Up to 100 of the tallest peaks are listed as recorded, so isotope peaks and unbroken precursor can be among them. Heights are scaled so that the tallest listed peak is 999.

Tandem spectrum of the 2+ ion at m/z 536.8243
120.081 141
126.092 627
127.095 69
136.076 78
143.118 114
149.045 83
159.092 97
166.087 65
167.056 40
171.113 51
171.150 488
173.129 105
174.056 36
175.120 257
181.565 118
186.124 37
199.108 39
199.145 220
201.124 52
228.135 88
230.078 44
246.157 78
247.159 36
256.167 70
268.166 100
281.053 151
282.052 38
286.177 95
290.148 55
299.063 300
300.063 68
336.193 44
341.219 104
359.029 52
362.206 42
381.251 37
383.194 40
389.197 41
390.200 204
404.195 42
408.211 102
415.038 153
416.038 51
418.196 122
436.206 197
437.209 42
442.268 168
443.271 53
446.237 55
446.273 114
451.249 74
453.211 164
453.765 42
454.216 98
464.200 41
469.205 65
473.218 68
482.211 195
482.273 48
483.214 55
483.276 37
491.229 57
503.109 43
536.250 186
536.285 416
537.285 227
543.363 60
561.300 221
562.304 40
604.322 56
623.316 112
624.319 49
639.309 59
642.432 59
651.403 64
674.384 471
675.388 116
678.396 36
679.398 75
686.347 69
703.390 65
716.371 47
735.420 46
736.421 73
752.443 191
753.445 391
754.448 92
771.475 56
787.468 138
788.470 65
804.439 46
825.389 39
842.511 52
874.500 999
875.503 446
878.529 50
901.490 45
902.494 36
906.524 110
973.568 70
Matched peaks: 175.12 = y1 +R, 446.27 = y3 +K(ac)T, 561.30 = y4 +D, 674.38 = y5 +I, 787.47 = y6 +I, 874.50 = y7 +S, 973.57 = y8 +V, 199.15 = b2 +VV, 286.18 = b3 +S, 268.17 = b3-18, 381.25 = b4-18, 171.15 = a2, 126.09 = immonium K(ac)-17, 143.12 = immonium K(ac), 127.10 = immonium K(ac)-17+i, 562.30 = y4+i, 675.39 = y5+i, 788.47 = y6+i, 875.50 = y7+i
Best hit: VVSIIDK(ac)TR
Probability correct: 0.99
Modified residues: acetylation on K7; Elemental formula: C47H85N13O15; Calculated mass: 1071.6288 Da; Error: +4.9 ppm; Share of listed intensity explained: 40%; Bond coverage: 7 of 8; Source protein: Ubiquinone biosynthesis monooxygenase COQ6, mitochondrial (COQ6, P53318); Residues: 343-351; Taxon: Saccharomyces cerevisiae; Order taken from the database: K7-T8

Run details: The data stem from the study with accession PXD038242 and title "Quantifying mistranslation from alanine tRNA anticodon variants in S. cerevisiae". Species of origin: Saccharomyces cerevisiae. Experimental condition: material: cells; medium: medium lacking leucine and uracil. For digestion, trypsin was used. Instrument used: Orbitrap Eclipse. Fragmentation used: HCD.